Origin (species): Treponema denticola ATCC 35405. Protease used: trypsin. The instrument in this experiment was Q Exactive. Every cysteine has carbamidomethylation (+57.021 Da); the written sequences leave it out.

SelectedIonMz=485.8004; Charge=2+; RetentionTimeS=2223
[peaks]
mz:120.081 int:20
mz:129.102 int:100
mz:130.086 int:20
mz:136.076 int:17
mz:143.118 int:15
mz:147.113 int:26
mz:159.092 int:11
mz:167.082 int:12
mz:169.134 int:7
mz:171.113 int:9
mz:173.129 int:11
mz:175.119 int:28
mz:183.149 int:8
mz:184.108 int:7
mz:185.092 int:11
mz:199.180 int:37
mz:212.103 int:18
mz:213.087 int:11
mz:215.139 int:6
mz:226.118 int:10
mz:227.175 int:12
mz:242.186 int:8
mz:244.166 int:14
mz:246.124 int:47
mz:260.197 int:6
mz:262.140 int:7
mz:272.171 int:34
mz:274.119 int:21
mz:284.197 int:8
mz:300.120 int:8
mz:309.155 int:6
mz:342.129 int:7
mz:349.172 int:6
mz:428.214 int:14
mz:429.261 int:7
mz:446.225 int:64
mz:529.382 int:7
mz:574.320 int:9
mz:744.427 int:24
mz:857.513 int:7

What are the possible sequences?
#1 ILGLKPSDK | firm

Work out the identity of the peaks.
y1-H2O+ (129.102), y1-NH3+ (130.086), y1+ (147.113), a2+ (199.180), b2+ (227.175), y2+ (262.140), b3+ (284.197), int. PSD (300.120), y3+ (349.172), y4-H2O+ (428.214), y8++ (429.261), y4+ (446.225), y5+ (574.320), y7+ (744.427), y8+ (857.513)

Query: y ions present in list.
y1, y2, y3, y4, y5, y7 and y8.

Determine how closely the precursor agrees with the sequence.
The error is +0.4 ppm, given a calculated m/z of 485.8002.

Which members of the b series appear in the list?
b2 and b3.

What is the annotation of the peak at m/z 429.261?
Identity of m/z 429.261: y8++ - the last 8 residues (LGLKPSDK), charge 2+.